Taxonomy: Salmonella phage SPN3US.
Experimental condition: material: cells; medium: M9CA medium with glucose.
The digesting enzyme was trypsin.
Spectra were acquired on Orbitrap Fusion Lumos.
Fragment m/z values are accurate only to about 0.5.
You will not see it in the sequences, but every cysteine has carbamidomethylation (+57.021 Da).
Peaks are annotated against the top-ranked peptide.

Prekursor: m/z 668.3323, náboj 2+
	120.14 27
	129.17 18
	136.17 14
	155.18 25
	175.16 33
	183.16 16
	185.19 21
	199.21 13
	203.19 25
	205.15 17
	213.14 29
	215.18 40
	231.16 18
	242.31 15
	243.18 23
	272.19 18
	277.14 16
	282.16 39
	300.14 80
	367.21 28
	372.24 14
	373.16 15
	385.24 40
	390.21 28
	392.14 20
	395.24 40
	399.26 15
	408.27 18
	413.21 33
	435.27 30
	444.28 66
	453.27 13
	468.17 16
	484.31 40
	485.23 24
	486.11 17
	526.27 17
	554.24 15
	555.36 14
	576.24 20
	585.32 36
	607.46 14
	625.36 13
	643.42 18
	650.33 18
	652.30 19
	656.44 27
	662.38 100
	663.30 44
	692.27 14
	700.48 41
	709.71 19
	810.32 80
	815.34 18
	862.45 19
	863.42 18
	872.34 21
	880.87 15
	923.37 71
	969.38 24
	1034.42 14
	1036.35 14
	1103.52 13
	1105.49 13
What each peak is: 390.21: y3 +QDK, 576.24: y4 +W, 663.30: y5 +S, 810.32: y6 +F, 923.37: y7 +L, 213.14: b2 +[Delta:H(2)C(2)]-EG, 300.14: b3 +S, 413.21: b4 +I, 526.27: b5 +L, 129.17: y1-H2O, 372.24: y3-H2O, 373.16: y3-NH3, 282.16: b3-H2O, 395.24: b4-H2O, 185.19: a2, 272.19: a3, 385.24: a4, 120.14: imm. F
Best match: [Delta:H(2)C(2)]-EGSILFSWQDK
Confidence in the match: probable, 85%
Other possibilities: none
Mods: an acetaldehyde adduct on the N-terminus
Calculated mass: 1334.6507 Da
Precursor error: -0.5 ppm
Share of listed intensity explained: 38%
Backbone bonds with an ion: 7 of 10
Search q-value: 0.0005
Protein: Uncharacterized protein (SPN3US_0110, G5DEK3)
Protein positions: 63-73
Protein's organism: Salmonella phage
Measured neutral mass: 1334.650 Da
Order not shown by the fragments: E1-G2, Q9-K11